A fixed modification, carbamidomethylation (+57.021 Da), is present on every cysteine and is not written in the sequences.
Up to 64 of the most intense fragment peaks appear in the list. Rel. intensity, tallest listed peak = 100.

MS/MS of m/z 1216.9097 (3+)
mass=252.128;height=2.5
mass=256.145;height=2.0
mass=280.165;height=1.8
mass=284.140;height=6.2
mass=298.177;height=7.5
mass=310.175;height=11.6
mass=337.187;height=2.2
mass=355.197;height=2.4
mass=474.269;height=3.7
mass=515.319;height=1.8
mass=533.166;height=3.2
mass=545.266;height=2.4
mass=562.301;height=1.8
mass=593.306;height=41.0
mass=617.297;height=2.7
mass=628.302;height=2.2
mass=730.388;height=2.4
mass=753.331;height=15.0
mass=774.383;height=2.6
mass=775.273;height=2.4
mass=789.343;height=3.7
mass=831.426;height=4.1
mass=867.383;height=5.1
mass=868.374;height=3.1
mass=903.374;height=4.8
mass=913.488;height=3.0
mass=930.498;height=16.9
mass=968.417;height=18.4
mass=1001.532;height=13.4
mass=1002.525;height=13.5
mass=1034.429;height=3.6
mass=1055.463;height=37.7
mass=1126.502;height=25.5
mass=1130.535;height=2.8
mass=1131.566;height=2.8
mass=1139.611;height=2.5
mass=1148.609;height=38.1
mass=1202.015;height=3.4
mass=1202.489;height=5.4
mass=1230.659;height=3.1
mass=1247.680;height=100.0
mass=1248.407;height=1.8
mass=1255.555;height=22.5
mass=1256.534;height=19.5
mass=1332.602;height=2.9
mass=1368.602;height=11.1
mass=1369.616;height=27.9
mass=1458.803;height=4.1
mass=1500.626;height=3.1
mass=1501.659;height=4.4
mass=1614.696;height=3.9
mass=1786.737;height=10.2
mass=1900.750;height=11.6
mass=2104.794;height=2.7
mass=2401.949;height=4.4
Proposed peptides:
* KVGYNPATVAFVPISGFNGDN[Deamidated]MLEASTNCPWYK: fair, 65%
Observed mass: 3647.707 Da
Assigned peaks: b12 = 1247.680 | y4 = 593.306 | b11 = 1148.609 | y8 = 1055.463 | y9 = 1126.502 | y10 = 1255.555 | y7 = 968.417 | b9 = 930.498 | y5 = 753.331 | b10 = 1001.532 | y2 = 310.175 | y16 = 1900.750 | y11 = 1368.602 | y15 = 1786.737 | int(PIS) = 298.177 | int(PW) = 284.140 | y6 = 867.383 | b8 = 831.426 | y13 = 1614.696 | b12-NH3 = 1230.659 | b9-NH3 = 913.488 | b11-NH3 = 1131.566 | int(PISG) = 355.197 | b5-NH3 = 545.266 | b7 = 730.388 | int(PW-CO) = 256.145 | b5 = 562.301 | int(PIS-H2O) = 280.165

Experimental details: The sample comes from Sordaria macrospora. Proteins were subjected to digestion with trypsin.